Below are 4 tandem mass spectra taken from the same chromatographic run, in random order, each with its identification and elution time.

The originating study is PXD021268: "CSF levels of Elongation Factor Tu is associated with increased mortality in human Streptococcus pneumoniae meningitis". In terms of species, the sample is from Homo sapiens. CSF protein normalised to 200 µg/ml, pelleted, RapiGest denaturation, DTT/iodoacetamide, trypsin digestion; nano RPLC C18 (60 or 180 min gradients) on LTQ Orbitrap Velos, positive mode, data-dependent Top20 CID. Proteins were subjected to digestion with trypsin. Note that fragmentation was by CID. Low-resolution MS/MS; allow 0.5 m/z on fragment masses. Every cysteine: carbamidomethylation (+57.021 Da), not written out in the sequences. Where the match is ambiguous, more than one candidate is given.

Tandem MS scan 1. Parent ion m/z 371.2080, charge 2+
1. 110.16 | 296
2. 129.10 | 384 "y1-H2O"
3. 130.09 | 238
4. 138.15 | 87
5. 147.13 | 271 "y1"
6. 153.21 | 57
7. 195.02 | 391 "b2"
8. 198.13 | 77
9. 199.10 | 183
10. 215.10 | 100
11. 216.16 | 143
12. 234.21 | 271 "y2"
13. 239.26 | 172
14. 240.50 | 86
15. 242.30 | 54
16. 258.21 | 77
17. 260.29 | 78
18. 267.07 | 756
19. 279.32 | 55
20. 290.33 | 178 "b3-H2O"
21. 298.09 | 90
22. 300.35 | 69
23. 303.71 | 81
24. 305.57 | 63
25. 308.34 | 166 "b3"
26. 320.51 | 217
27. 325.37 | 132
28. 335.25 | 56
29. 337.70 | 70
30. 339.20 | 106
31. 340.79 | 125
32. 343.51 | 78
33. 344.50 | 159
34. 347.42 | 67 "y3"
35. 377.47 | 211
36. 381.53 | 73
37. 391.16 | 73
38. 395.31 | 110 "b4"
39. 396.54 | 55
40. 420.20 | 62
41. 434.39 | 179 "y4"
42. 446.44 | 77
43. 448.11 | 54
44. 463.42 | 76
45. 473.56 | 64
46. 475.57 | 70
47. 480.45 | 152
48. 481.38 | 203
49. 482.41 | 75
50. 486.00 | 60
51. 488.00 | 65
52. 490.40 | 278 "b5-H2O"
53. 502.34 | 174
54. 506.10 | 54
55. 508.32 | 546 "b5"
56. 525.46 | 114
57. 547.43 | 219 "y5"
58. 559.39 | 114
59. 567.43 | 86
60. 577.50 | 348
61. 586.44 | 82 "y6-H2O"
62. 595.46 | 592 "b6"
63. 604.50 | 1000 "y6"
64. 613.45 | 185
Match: HGLSLSK
Estimated confidence: very high, 99%
RT: 14.8 min

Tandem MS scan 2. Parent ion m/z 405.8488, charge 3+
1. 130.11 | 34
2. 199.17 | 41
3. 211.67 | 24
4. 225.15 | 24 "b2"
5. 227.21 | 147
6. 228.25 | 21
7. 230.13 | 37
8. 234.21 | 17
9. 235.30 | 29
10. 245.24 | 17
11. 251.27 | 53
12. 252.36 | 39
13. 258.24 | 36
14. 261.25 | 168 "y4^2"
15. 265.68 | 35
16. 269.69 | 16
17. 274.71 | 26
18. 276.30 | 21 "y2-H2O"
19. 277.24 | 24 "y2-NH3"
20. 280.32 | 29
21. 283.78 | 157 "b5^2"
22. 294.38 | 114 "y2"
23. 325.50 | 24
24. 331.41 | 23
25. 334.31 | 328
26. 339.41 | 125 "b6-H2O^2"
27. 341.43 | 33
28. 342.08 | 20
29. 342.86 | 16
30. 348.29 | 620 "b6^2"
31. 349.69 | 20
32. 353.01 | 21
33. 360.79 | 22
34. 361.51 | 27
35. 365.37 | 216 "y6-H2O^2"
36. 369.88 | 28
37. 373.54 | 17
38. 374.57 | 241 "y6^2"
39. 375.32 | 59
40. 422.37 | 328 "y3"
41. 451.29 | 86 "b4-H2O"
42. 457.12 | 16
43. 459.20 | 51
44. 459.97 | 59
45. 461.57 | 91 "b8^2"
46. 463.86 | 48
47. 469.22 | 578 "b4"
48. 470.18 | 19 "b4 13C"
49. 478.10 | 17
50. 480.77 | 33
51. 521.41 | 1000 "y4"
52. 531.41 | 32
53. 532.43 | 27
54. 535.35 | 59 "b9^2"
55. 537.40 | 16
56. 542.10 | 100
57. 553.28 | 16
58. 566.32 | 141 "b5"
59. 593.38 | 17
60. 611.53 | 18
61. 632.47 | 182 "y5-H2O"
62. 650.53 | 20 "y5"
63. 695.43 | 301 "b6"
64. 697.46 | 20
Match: SHEDPEVQFK
Estimated confidence: very high, 99%
RT: 19.4 min

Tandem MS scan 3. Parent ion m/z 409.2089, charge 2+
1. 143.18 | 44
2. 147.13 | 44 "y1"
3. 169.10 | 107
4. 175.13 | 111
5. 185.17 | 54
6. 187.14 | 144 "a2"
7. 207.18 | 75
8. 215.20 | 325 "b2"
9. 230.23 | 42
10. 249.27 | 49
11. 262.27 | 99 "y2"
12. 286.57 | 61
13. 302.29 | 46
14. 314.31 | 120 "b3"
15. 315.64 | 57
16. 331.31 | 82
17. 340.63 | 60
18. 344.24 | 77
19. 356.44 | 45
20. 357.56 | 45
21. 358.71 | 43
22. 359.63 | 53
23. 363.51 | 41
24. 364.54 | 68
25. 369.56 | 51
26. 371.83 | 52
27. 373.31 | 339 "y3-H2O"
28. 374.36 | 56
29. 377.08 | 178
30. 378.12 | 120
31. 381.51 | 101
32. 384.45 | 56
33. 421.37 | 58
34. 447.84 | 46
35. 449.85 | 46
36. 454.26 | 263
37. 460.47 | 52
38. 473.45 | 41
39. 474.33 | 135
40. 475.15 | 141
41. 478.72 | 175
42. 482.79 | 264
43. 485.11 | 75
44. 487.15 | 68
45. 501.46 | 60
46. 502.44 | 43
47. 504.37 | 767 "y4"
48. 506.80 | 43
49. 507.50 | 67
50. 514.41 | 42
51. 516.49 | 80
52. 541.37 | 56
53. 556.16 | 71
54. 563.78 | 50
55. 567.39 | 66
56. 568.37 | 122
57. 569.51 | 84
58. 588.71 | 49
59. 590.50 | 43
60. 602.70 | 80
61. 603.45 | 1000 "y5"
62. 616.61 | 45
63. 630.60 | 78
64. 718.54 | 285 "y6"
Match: VDVIEDK
Estimated confidence: high, 95%
RT: 19.0 min

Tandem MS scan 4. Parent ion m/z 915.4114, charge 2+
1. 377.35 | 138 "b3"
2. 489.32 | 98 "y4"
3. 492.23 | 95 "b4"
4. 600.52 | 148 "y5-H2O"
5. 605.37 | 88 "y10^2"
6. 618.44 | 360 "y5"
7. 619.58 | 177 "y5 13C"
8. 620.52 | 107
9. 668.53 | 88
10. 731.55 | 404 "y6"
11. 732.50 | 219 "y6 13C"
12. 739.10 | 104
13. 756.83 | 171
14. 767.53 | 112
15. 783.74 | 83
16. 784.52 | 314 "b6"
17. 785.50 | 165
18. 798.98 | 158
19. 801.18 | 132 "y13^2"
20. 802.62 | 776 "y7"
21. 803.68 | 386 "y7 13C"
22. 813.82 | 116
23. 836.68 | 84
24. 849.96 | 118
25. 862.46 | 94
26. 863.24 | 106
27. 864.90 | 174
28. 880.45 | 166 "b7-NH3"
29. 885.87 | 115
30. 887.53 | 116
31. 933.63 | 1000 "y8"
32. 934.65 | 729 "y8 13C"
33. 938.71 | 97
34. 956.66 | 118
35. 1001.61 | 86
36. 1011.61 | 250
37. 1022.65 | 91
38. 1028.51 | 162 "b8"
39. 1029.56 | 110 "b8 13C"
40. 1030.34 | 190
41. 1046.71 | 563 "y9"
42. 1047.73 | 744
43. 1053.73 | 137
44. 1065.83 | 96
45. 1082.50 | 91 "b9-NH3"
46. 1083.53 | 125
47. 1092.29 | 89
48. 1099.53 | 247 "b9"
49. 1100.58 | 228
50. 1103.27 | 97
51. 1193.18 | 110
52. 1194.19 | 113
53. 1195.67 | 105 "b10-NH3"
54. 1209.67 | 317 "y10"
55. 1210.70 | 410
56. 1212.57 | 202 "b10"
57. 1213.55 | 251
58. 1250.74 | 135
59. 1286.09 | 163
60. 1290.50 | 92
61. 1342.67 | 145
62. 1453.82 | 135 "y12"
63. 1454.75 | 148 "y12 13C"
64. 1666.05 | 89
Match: NDFDEYIMAIEQTIK
Estimated confidence: very high, 99%
RT: 61.8 min